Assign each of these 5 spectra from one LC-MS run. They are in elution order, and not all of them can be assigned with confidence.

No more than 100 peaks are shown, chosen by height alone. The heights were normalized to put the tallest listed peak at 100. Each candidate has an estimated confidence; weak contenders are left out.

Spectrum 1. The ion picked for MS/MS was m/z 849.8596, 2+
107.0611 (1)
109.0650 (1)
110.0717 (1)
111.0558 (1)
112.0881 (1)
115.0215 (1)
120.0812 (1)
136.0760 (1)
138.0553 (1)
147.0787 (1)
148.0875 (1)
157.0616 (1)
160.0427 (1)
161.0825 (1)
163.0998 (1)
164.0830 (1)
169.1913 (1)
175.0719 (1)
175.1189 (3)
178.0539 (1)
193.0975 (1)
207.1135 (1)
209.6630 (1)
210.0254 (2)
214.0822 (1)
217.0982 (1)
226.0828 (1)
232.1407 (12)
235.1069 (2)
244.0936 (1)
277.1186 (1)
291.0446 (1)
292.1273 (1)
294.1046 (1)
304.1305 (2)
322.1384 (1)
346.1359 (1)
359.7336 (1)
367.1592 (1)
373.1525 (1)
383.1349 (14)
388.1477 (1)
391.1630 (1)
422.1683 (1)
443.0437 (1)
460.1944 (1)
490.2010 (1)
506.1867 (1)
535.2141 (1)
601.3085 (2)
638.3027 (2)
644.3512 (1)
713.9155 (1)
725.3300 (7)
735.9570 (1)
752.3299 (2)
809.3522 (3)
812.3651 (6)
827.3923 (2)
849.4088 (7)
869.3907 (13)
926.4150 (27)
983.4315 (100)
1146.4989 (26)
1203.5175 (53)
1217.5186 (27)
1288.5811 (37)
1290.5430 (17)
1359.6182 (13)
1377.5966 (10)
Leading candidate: FSSSSGYGGGSSRVC[Trioxidation]GR (fairly confident, 90%)
Bond coverage: 15 of 16; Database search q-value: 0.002
Ions assigned:
* 175.12 = y1 +R
* 232.14 = y2 +G
* 383.13 = y3 +C[Trioxidation]
* 638.30 = y5 +RV
* 725.33 = y6 +S
* 812.37 = y7 +S
* 869.39 = y8 +G
* 926.42 = y9 +G
* 983.43 = y10 +G
* 1146.50 = y11 +Y
* 1203.52 = y12 +G
* 1290.54 = y13 +S
* 1377.60 = y14 +S
* 235.11 = b2 +FS
* 322.14 = b3 +S
* 1217.52 = b13
* 217.10 = b2-18
* 304.13 = b3-18
* 391.16 = b4-18
* 535.21 = b6-18
* 207.11 = a2
* 157.06 = int. SS-18
* 175.07 = int. SS
* 112.09 = imm(R-17)
* 120.08 = imm(F)
* 136.08 = imm(Y)

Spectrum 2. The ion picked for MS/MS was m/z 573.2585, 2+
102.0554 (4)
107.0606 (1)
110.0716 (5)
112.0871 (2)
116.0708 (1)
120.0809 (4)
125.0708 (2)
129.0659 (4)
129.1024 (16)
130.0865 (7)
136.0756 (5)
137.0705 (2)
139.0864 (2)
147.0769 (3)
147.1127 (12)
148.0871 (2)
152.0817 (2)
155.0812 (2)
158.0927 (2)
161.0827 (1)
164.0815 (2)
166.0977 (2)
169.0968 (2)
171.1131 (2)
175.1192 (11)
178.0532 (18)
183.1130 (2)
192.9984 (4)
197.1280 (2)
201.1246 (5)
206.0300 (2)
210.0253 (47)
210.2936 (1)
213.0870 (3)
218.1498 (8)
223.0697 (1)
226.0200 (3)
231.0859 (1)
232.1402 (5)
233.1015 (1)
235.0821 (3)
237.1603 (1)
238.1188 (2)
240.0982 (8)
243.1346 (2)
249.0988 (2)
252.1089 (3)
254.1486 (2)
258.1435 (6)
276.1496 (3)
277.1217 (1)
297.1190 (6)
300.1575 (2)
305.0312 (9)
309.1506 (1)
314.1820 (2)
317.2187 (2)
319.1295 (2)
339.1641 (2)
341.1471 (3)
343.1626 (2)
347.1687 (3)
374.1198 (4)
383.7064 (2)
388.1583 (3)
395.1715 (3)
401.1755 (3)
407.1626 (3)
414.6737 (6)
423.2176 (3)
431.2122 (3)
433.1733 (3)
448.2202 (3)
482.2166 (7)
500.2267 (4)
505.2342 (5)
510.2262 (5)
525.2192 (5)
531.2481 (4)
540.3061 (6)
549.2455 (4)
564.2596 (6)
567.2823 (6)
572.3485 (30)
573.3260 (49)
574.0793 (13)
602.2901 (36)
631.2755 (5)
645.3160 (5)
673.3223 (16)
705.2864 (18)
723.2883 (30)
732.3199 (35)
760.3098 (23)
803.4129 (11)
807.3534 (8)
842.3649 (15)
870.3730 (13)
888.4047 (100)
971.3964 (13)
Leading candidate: EQGVTGEFEK plus a sodium ion in place of a proton (+21.982 Da), site not determined (fairly confident, 90%)
Ions assigned:
* 147.11 = y1 +K
* 423.22 = y3 +FE
* 631.28 = y5 +GE[Cation:Na]
* 732.32 = y6 +T
* 888.40 = y8 +GV
* 723.29 = b7
* 870.37 = b8 +F
* 129.10 = y1-18
* 130.09 = y1-17
* 258.14 = y2-18
* 500.23 = y9-17^2+
* 240.10 = b2-18
* 297.12 = b3-18
* 705.29 = b7-18
* 102.06 = a1
* 842.36 = a8
* 564.26 = prec-18^2+
* 120.08 = imm(F)

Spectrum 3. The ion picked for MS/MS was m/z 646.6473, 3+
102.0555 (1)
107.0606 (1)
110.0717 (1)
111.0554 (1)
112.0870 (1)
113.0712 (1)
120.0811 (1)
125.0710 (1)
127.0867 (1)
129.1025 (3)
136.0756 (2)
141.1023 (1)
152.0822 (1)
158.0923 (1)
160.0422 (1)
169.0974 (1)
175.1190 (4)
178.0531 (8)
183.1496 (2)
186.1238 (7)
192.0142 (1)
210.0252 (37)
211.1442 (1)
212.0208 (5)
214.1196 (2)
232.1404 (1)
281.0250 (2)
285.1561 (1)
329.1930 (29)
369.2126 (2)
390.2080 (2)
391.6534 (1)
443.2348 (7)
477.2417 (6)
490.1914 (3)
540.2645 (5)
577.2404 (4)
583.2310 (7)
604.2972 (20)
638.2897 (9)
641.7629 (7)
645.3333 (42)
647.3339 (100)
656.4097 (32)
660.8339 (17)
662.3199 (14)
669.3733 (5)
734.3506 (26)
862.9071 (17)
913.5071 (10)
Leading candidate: NVASVSADKDQEPALVTR + a calcium ion in place of two protons (+37.947 Da) (site open) (tentative, 40%)
Ions assigned:
* 175.12 = y1 +R
* 656.41 = y6
* 913.51 = y8 +QE
* 734.35 = y13^2+
* 862.91 = y16^2+ +ASV
* 214.12 = b2 +NV
* 285.16 = b3 +A
* 577.24 = b11^2+
* 641.76 = b12^2+ +E
* 158.09 = y1-17
* 186.12 = a2
* 102.06 = imm(E)
* 112.09 = imm(R-17)

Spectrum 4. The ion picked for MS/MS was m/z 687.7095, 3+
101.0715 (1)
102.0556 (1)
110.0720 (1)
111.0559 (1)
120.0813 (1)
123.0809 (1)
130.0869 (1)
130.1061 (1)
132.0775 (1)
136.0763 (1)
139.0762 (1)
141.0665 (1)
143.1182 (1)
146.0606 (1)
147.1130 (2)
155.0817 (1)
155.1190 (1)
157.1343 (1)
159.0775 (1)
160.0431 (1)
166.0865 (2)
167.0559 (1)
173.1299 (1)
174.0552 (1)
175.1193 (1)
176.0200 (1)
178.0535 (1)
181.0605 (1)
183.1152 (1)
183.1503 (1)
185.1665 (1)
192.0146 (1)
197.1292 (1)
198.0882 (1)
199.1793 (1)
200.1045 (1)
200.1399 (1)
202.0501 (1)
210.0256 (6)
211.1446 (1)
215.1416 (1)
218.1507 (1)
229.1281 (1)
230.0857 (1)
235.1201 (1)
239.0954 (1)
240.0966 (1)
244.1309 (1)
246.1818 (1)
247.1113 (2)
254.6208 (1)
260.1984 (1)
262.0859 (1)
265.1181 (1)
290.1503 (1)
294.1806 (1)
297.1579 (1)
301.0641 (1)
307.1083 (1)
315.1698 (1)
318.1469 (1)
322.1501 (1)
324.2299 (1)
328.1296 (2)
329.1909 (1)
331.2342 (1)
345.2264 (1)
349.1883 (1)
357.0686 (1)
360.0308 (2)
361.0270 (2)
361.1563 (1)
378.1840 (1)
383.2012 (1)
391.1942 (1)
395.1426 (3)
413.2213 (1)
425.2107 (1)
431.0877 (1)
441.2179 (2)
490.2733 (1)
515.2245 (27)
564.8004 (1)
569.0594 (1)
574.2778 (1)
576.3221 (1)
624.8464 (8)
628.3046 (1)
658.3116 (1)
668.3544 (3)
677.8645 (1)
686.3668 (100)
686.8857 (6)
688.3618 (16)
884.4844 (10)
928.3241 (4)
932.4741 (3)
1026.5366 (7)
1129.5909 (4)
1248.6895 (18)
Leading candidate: VM[Oxidation]NQPLLPHSHAQFLALK with an M+1 precursor (fairly confident, 90%)
Bond coverage: 7 of 17; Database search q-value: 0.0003
Ions assigned:
* 147.11 = y1 +K
* 260.20 = y2 +L
* 331.23 = y3 +A
* 576.32 = y10^2+
* 1248.69 = y11 +P
* 624.85 = y11^2+
* 247.11 = b2 +VM[Oxidation]
* 361.16 = b3 +N
* 130.09 = y1-17
* 183.12 = b2-64
* 297.16 = b3-64
* 322.15 = int. PHS
* 324.23 = int. PLL
* 658.31 = int. PHSHAQ
* 101.07 = imm(Q)
* 110.07 = imm(H)
* 120.08 = imm(F)

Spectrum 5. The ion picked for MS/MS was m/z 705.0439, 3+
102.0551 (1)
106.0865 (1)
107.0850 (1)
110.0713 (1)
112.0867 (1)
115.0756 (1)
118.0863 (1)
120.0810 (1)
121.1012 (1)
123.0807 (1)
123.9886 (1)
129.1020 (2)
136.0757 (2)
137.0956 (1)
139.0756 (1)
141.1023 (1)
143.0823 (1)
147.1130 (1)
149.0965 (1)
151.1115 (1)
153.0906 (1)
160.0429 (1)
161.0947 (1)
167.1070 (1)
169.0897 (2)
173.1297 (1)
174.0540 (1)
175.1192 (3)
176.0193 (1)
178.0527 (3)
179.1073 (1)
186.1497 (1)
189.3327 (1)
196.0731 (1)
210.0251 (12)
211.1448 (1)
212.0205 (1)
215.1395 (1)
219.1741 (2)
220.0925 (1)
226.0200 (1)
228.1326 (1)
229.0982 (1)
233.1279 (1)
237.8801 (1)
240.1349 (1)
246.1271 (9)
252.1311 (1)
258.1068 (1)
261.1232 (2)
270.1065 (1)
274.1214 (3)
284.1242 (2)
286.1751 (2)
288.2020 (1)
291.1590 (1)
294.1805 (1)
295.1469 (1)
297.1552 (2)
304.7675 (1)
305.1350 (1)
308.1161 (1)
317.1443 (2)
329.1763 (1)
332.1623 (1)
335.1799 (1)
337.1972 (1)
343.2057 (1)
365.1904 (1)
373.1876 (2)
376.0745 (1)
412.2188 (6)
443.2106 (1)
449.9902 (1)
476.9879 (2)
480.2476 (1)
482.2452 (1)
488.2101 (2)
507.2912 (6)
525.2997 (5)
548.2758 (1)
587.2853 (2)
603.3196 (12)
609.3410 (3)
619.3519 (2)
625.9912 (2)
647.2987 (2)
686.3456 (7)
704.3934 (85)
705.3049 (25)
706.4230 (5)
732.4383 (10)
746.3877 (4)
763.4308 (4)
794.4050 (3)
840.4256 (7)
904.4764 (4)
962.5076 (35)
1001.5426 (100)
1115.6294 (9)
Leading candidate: C[Carbamidomethyl]LVDVPGEKLPGDLPAYLR with an M+1 precursor (confident, 99%)
Bond coverage: 10 of 18; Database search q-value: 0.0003
Ions assigned:
* 175.12 = y1 +R
* 288.20 = y2 +L
* 619.35 = y5 +PAY
* 732.44 = y6 +L
* 904.48 = y8 +GD
* 1001.54 = y9 +P
* 763.43 = y14^2+
* 274.12 = b2 +C[Carbamidomethyl]L
* 373.19 = b3 +V
* 488.21 = b4 +D
* 587.29 = b5 +V
* 246.13 = a2
* 211.14 = int. LP
* 270.11 = int. PGD
* 284.12 = int. PGE
* 332.16 = int. PAY
* 412.22 = int. PGEK
* 480.25 = int. PGDLP
* 525.30 = int. PGEKL
* 102.06 = imm(E)
* 112.09 = imm(R-17)
* 136.08 = imm(Y)

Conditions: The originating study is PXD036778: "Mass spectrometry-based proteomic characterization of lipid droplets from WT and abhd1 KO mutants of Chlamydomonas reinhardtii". Sample source (organism): Chlamydomonas reinhardtii. Lipid droplets were isolated from nitrogen-starved Chlamydomonas reinhardtii wild type and two abhd1 insertional knockout mutants. Label-free proteomics compares the LD protein composition between the mutants and wild type, with three replicates each. Sample conditions: material: isolated lipid droplets; treatment: nitrogen starvation; genotype: wild type. Protease: trypsin. Instrument | Q Exactive HF.